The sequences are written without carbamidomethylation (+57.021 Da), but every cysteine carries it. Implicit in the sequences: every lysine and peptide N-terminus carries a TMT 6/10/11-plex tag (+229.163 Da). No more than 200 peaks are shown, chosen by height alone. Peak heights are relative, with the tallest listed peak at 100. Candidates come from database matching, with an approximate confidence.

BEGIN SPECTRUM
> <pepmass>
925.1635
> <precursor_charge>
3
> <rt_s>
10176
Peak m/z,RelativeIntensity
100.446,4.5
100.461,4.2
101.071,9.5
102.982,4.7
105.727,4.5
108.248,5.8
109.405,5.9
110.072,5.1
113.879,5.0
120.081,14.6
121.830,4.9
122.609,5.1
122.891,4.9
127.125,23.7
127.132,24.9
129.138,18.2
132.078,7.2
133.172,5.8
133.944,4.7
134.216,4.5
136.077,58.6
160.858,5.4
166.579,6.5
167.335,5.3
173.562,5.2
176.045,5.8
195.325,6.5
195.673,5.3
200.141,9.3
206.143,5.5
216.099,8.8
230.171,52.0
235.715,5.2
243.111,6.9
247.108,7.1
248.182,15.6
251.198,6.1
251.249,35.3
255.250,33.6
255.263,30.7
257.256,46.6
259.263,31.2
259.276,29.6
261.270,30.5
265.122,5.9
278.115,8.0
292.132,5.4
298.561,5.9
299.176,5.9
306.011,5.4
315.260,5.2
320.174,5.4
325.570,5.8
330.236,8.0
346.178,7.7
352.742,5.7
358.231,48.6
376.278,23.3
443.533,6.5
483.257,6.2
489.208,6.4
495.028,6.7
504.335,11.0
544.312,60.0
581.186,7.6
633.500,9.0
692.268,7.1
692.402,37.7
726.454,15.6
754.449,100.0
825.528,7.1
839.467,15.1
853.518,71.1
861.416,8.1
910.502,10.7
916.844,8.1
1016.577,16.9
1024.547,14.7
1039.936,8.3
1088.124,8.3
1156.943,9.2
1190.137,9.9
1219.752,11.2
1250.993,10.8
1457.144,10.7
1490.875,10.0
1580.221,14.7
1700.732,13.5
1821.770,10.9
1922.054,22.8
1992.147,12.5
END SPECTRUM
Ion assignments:
* 376.278 = y1 +K
* 504.335 = y2 +Q
* 692.402 = y4 +GM
* 839.467 = y5 +F
* 910.502 = y6 +A
* 1024.547 = y7 +N
* 358.231 = b1 +Q
* 544.312 = b2 +W
* 754.449 = b4 +PI
* 853.518 = b5 +V
* 1016.577 = b6 +Y
* 330.236 = a1
* 726.454 = a4
* 825.528 = a5
* 299.176 = internal INA
* 101.071 = imm. Q
* 120.081 = imm. F
* 136.077 = imm. Y
* 230.171 = whole tag
* 127.125 = reporter ion
* 127.132 = reporter ion
* 129.138 = reporter ion
Proposed sequence: QWPIVYTNQYNINAFGMQK (0.99)
PTMs: only the fixed ones | Elemental formula: C123[13C]8H195N29[15N]2O33S | Precursor error: +8.0 ppm | Matched intensity: 48% | Bonds covered: 11 of 18 | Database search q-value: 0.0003 | Source protein: Histone deacetylase 11 (MGAL_10B059954, A0A8B6DMI9) | Species: Mytilus galloprovincialis | Stretches of unproven order: P3-I4, T7-I12, G16-M17

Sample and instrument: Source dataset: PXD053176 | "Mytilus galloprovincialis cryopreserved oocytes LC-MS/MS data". The origin of the sample is Mytilus galloprovincialis. The sample: material: oocytes; multiplexed conditions: seawater control, DMSO 1.5 M, ethylene glycol 1.5 M, each cryoprotectant with flash freezing or monitored slow freezing; fraction: 8. Protease used: trypsin. The peptides were measured on LTQ Orbitrap Elite.